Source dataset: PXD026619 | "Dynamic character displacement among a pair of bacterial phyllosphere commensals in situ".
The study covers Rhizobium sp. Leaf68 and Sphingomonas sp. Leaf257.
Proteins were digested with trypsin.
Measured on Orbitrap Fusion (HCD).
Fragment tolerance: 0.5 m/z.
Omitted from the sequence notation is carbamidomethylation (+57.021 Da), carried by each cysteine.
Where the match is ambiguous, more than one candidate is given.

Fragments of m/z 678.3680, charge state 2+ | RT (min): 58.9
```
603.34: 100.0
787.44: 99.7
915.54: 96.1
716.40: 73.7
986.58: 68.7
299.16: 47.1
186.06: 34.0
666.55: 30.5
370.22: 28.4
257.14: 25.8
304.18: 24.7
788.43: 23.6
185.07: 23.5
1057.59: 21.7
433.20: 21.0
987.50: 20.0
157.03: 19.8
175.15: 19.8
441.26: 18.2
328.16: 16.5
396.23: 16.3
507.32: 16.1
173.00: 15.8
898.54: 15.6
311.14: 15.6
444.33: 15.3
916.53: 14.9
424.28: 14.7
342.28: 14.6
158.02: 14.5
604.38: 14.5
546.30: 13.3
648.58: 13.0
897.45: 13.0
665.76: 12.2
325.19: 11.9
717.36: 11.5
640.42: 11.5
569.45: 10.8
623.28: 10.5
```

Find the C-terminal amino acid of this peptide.
R (arginine).

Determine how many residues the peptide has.
It contains 13 residues.

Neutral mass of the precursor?
Taking the proton mass 1.00728 off the m/z and then multiplying by 2 gives 1354.721 Da.

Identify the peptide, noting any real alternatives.
1. LANAAQALGLEER (0.99)

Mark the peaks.
| m/z | ion |
|---|---|
| 603.34 | y5 |
| 787.44 | y7 |
| 915.54 | y8 |
| 716.40 | y6 |
| 986.58 | y9 |
| 299.16 | b3 |
| 370.22 | b4 |
| 304.18 | y2 |
| 788.43 | y7 isotope |
| 185.07 | b2 |
| 1057.59 | y10 |
| 433.20 | y3 |
| 987.50 | y9 isotope |
| 157.03 | y1-18 or a2 |
| 175.15 | y1 |
| 441.26 | b5 |
| 916.53 | y8 isotope |
| 424.28 | b5-17 |
| 342.28 | a4 |
| 604.38 | y5 isotope |
| 546.30 | y4 |
| 897.45 | y8-18 |
| 717.36 | y6 isotope |
| 640.42 | b7 |
| 569.45 | b6 |
| 623.28 | b7-17 |

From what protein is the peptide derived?
Glucoamylase (NS258_12595, A0A147J7D5, Sphingomonas sanguinis), residues 415 to 427 (shared; other genes: 3).